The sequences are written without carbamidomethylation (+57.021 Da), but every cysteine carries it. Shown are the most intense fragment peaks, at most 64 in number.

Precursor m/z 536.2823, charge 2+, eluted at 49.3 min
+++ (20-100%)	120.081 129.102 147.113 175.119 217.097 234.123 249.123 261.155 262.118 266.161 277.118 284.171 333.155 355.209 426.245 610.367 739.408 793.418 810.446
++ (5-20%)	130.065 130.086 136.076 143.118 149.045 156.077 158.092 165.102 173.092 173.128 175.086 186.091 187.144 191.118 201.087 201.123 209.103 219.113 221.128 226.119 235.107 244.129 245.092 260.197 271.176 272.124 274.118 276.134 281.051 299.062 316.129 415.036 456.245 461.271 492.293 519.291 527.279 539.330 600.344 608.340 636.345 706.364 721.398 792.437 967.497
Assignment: NFAEALAAHK
Conf.: high, 99%
Also possible: none
Formula: C48H74N14O14
Theoretical neutral mass: 1070.5509 Da
Share of listed intensity explained: 60%
Bonds covered: 8 of 9
From protein: Protein disulfide-isomerase (P4HB, P07237)
Protein positions: 33-42
Order not fixed by the main ion series: N1-F2
Fragment matches: 234.123 -> a2, 120.081 -> Imm-F, 810.446 -> y8, 284.171 -> y2, 262.118 -> b2, 129.102 -> y1-H2O, 739.408 -> y7, 610.367 -> y6, 793.418 -> y8-NH3, 333.155 -> b3, 266.161 -> y2-H2O, 355.209 -> y3, 147.113 -> y1, 426.245 -> y4, 245.092 -> b2-NH3, 130.086 -> y1-NH3, 539.330 -> y5, 272.124 -> internal AEA, 209.103 -> internal AH, 721.398 -> y7-H2O, 316.129 -> b3-NH3, 191.118 -> internal FA-CO, 792.437 -> y8-H2O, 527.279 -> precursor-H2O^2, 201.087 -> internal AE, 173.092 -> internal AE-CO, 219.113 -> internal FA

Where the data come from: In terms of species, the sample is from Homo sapiens. Ions fragmented via HCD.